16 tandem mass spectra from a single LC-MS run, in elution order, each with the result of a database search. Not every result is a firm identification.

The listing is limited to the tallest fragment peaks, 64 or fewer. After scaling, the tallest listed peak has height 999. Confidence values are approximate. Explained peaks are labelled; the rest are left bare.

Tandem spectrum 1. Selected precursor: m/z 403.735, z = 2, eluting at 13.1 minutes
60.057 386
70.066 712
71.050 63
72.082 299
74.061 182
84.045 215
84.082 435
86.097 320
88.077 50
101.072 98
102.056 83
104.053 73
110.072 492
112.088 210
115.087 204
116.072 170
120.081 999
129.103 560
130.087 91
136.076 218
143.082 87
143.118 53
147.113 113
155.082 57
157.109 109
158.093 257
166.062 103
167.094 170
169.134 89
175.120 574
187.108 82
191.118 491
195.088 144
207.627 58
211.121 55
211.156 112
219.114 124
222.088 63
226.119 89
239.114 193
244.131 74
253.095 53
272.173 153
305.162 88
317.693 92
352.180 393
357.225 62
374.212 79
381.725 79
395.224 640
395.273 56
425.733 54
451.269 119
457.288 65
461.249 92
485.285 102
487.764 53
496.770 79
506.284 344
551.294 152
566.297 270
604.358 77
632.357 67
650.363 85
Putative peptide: unassigned
Precursor neutral mass: 805.455 Da

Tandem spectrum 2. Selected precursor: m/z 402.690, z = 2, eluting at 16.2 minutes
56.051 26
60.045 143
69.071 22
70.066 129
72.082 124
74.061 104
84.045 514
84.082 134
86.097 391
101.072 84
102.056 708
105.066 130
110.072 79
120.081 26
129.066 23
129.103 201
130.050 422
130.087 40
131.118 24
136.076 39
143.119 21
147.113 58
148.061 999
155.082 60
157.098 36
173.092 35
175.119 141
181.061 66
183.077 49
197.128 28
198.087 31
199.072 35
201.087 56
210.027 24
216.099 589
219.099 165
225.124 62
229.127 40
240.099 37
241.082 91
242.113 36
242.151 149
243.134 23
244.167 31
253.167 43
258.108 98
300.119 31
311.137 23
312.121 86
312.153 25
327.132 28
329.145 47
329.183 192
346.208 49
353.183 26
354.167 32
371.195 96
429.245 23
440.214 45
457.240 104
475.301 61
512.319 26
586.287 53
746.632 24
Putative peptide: no peptide assigned
Precursor neutral mass: 803.365 Da

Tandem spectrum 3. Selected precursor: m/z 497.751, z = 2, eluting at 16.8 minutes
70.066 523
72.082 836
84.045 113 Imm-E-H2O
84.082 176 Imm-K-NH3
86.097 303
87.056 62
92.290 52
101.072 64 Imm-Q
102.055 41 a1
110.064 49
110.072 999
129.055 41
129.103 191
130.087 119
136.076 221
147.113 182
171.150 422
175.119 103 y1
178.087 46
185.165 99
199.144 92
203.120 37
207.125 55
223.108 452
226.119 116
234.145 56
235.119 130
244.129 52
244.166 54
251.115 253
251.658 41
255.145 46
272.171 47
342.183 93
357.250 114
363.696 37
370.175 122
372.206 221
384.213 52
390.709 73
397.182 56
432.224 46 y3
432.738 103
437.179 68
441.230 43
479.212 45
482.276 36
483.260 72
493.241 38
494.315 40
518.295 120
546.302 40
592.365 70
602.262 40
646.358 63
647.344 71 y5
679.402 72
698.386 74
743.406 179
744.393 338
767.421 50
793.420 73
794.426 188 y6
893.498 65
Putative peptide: EAFSKQER
Confidence: 45%
Also possible: SYPQGNISK via the M+1 peak 20%; other 35%
Precursor neutral mass: 993.487 Da

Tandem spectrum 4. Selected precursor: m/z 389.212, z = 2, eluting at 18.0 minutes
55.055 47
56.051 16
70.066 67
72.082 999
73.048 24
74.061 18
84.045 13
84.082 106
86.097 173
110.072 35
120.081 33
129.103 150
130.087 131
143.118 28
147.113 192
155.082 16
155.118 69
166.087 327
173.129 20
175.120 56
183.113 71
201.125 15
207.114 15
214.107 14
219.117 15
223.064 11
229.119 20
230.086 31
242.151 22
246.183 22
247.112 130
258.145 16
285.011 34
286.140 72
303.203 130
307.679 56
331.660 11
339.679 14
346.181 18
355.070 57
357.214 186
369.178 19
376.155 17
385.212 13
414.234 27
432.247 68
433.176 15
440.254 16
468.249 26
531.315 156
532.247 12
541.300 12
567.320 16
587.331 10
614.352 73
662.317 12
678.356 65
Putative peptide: no confident match
Precursor neutral mass: 776.409 Da

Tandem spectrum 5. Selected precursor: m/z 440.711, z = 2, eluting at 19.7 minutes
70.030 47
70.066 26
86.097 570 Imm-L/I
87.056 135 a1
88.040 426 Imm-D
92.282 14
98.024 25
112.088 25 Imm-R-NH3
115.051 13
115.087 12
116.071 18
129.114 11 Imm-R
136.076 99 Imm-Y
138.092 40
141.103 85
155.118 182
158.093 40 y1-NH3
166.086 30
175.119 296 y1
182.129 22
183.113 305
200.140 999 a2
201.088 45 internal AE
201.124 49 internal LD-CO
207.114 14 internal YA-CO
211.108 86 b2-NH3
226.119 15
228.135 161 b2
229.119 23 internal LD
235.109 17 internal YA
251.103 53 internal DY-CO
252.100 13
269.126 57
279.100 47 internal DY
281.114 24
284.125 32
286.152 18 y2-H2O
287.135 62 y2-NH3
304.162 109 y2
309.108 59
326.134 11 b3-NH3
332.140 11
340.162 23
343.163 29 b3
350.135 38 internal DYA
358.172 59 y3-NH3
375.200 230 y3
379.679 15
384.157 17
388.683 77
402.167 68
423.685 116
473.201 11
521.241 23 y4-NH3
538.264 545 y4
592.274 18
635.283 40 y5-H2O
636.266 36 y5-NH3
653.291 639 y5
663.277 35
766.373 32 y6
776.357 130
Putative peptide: NLDYAER
Confidence: 90%
Monoisotopic mass: 879.4086 Da
Precursor neutral mass: 879.407 Da

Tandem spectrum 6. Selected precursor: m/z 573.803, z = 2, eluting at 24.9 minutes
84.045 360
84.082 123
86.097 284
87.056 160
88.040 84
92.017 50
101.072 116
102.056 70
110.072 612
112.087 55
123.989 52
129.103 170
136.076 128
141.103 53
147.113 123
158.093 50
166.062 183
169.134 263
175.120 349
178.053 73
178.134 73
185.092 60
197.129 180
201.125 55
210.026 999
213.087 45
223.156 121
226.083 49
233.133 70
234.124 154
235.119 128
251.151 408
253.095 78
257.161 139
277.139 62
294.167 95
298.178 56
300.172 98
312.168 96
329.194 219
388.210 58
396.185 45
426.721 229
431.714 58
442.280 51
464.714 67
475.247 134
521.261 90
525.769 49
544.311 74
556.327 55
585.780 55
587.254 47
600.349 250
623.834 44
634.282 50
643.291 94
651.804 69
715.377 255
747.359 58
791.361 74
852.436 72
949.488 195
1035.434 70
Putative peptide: unassigned
Precursor neutral mass: 1145.591 Da

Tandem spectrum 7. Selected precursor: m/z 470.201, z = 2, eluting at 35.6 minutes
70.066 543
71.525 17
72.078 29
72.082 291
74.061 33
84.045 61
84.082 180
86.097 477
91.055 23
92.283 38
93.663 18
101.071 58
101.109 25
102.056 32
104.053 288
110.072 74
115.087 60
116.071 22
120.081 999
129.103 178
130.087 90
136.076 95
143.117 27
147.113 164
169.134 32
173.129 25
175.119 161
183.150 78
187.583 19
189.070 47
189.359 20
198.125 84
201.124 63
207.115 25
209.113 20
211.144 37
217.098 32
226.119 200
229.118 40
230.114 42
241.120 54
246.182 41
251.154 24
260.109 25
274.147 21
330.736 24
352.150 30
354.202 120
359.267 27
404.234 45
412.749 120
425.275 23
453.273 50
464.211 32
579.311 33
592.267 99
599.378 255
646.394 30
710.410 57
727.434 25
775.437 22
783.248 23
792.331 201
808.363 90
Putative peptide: unknown
Precursor neutral mass: 938.387 Da

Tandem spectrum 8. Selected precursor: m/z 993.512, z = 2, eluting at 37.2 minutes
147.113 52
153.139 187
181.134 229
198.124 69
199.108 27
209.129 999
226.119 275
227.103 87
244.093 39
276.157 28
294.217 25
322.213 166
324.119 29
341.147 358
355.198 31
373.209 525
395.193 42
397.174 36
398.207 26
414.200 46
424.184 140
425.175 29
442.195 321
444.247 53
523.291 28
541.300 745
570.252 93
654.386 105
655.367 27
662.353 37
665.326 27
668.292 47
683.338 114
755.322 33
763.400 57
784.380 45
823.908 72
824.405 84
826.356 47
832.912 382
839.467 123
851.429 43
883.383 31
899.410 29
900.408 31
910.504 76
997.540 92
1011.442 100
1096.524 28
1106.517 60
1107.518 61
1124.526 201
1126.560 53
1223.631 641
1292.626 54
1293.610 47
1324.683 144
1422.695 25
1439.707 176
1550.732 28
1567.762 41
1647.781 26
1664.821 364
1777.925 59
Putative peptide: no confident match
Precursor neutral mass: 1985.009 Da

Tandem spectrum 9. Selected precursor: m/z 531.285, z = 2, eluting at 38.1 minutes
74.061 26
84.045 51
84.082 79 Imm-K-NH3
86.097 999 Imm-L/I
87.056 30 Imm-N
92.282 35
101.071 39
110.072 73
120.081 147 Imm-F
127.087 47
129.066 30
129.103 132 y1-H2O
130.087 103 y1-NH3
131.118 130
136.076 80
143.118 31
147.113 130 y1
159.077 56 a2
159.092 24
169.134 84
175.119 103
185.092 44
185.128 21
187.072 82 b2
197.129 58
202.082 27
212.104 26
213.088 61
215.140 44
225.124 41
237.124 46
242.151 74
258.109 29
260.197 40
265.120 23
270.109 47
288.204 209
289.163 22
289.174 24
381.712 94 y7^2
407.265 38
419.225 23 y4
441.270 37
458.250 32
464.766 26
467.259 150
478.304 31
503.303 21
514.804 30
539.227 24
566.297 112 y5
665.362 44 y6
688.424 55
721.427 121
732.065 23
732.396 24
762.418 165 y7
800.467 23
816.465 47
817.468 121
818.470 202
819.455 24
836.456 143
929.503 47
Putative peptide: ADIPVFSNAK
Confidence: 95%
Monoisotopic mass: 1060.5553 Da
Precursor neutral mass: 1060.555 Da

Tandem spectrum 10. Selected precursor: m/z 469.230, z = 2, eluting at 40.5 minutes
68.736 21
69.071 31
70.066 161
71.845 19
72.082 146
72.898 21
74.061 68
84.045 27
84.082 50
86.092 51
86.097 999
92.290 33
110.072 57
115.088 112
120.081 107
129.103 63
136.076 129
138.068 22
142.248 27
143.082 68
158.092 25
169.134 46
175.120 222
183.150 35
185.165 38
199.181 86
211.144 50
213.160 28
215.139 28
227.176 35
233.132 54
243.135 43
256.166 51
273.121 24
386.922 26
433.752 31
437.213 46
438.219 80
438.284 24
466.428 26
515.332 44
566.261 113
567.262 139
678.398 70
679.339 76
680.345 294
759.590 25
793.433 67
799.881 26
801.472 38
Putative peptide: no peptide assigned
Precursor neutral mass: 936.445 Da

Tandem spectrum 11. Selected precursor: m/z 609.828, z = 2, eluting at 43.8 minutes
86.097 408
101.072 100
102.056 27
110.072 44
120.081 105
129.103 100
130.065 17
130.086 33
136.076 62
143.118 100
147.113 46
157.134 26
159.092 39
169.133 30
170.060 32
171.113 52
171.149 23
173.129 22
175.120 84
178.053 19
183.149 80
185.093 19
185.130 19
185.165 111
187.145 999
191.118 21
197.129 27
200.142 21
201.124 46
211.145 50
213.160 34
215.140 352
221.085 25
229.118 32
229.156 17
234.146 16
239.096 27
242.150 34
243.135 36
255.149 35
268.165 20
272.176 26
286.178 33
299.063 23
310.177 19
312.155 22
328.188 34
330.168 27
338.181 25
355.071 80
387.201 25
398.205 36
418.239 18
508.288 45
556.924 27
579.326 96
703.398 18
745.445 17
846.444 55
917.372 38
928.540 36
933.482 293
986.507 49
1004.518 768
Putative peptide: unassigned
Precursor neutral mass: 1217.641 Da

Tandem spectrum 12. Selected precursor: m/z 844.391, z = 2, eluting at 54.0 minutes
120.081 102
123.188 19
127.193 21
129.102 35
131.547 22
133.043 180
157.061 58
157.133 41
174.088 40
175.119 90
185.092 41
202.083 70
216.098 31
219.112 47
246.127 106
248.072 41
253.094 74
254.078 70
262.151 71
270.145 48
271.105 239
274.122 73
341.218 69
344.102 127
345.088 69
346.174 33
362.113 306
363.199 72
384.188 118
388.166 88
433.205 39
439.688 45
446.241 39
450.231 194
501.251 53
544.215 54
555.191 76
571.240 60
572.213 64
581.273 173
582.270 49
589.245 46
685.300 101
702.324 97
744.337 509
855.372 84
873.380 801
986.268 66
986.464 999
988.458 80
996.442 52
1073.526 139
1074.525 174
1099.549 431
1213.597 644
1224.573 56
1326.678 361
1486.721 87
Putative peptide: unassigned
Precursor neutral mass: 1686.767 Da

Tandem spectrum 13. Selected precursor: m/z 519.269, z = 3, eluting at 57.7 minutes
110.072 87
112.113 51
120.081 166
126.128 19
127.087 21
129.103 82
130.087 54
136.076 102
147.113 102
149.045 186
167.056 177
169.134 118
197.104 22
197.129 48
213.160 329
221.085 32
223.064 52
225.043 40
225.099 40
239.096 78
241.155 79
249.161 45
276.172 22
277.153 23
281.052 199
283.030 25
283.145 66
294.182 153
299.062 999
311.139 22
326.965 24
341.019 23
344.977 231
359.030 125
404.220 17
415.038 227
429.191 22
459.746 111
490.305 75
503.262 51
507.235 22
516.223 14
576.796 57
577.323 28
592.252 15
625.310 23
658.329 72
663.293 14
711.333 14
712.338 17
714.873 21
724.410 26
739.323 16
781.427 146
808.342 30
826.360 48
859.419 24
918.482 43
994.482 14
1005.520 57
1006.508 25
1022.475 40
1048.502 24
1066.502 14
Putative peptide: no peptide assigned
Precursor neutral mass: 1554.785 Da

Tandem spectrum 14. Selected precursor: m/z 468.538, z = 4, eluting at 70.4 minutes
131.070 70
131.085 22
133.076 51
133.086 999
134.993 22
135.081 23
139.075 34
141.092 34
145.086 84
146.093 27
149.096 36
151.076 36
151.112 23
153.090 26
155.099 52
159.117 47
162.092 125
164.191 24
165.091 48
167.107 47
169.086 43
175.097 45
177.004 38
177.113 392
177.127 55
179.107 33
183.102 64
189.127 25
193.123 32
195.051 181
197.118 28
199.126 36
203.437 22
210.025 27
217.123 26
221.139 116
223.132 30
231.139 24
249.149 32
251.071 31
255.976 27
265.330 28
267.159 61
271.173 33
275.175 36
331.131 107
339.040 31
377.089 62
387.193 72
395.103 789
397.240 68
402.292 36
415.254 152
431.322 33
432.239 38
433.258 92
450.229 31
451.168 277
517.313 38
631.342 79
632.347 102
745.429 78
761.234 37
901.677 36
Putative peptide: unidentified
Precursor neutral mass: 1870.123 Da

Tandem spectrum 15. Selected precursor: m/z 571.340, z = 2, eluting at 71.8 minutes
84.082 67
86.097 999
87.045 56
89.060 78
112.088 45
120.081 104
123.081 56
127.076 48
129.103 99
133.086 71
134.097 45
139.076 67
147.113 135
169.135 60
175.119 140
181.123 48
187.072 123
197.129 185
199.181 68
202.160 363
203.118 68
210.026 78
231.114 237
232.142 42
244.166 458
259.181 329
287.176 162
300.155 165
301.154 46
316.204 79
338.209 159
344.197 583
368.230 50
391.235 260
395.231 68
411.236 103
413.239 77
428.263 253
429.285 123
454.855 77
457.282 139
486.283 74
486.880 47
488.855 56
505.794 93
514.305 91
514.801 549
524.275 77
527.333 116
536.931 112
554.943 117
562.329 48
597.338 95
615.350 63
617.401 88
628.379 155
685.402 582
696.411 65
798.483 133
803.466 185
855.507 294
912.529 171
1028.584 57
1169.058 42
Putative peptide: no confident match
Precursor neutral mass: 1140.665 Da

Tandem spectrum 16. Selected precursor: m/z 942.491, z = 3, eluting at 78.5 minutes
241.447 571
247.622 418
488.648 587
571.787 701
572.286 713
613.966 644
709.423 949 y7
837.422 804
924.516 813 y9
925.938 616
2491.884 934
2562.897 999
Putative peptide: TGAGQQMNVLAAVSSLLMENTPPPVTAK
Confidence: 60%
Also possible: other 40%
Precursor neutral mass: 2824.451 Da

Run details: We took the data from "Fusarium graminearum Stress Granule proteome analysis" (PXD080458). The sample is from Fusarium graminearum. Sample conditions: extract: stress granule-enriched fraction. Digestion was done with trypsin. The experiment used Q Exactive as its mass spectrometer.